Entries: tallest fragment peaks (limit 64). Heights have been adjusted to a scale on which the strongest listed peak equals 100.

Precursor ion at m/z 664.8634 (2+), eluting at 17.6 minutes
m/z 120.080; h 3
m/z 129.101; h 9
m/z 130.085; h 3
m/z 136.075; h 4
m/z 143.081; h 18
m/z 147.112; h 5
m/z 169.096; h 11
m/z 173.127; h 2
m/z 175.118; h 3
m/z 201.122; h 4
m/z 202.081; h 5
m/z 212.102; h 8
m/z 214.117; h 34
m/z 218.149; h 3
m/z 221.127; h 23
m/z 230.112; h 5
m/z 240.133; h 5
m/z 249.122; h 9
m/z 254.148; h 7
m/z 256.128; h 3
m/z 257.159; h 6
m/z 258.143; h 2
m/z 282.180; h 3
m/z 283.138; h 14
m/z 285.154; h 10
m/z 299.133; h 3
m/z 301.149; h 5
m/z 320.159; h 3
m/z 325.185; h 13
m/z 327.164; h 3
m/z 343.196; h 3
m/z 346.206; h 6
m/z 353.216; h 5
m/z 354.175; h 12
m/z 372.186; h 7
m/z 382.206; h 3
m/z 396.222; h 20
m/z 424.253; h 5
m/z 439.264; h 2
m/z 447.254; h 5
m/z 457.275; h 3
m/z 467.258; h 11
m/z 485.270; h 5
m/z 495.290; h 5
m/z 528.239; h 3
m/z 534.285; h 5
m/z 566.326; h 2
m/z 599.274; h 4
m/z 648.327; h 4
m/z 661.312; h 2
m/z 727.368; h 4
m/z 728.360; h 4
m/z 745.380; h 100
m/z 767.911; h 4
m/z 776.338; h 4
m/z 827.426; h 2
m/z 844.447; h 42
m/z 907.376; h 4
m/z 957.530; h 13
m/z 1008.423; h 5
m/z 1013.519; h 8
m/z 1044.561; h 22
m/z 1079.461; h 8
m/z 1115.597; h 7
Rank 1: AAAASIVPNSTGAAK (99%)
Modifications: none; Monoisotopic mass: 1327.7096 Da; Backbone bonds with an ion: 12 of 14
Marked peaks:
m/z 120.080; h 3; id unassigned
m/z 129.101; h 9; id y1-18
m/z 130.085; h 3; id y1-17
m/z 136.075; h 4; id unassigned
m/z 143.081; h 18; id b2
m/z 147.112; h 5; id y1
m/z 169.096; h 11; id unassigned
m/z 173.127; h 2; id unassigned
m/z 175.118; h 3; id unassigned
m/z 201.122; h 4; id y2-17
m/z 202.081; h 5; id int. NS
m/z 212.102; h 8; id int. PN
m/z 214.117; h 34; id b3
m/z 218.149; h 3; id y2
m/z 221.127; h 23; id unassigned
m/z 230.112; h 5; id int. AAS
m/z 240.133; h 5; id unassigned
m/z 249.122; h 9; id unassigned
m/z 254.148; h 7; id unassigned
m/z 256.128; h 3; id unassigned
m/z 257.159; h 6; id a4
m/z 258.143; h 2; id unassigned
m/z 282.180; h 3; id unassigned
m/z 283.138; h 14; id unassigned
m/z 285.154; h 10; id b4
m/z 299.133; h 3; id int. PNS
m/z 301.149; h 5; id int. AAAS
m/z 320.159; h 3; id unassigned
m/z 325.185; h 13; id unassigned
m/z 327.164; h 3; id unassigned
m/z 343.196; h 3; id int. AASI
m/z 346.206; h 6; id y4
m/z 353.216; h 5; id unassigned
m/z 354.175; h 12; id b5-18
m/z 372.186; h 7; id b5
m/z 382.206; h 3; id unassigned
m/z 396.222; h 20; id unassigned
m/z 424.253; h 5; id int. IVPN
m/z 439.264; h 2; id unassigned
m/z 447.254; h 5; id y5
m/z 457.275; h 3; id a6
m/z 467.258; h 11; id b6-18
m/z 485.270; h 5; id b6
m/z 495.290; h 5; id unassigned
m/z 528.239; h 3; id int. PNSTGA
m/z 534.285; h 5; id y6
m/z 566.326; h 2; id b7-18
m/z 599.274; h 4; id unassigned
m/z 648.327; h 4; id y7
m/z 661.312; h 2; id unassigned
m/z 727.368; h 4; id y8-18
m/z 728.360; h 4; id unassigned
m/z 745.380; h 100; id y8
m/z 767.911; h 4; id unassigned
m/z 776.338; h 4; id unassigned
m/z 827.426; h 2; id y9-17
m/z 844.447; h 42; id y9
m/z 907.376; h 4; id unassigned
m/z 957.530; h 13; id y10
m/z 1008.423; h 5; id unassigned
m/z 1013.519; h 8; id unassigned
m/z 1044.561; h 22; id y11
m/z 1079.461; h 8; id unassigned
m/z 1115.597; h 7; id y12

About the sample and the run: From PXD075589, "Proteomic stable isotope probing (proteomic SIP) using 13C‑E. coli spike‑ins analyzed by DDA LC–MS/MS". Sample conditions: organism: mouse gut microbiome with Escherichia coli spike-in; material: feces peptides spiked with E. coli peptides; treatment: 13C-labeled E. coli peptide spike-in; dose: 50 atom% 13C. The proteins had been digested by trypsin. Instrument = Orbitrap Fusion; fragmentation = HCD.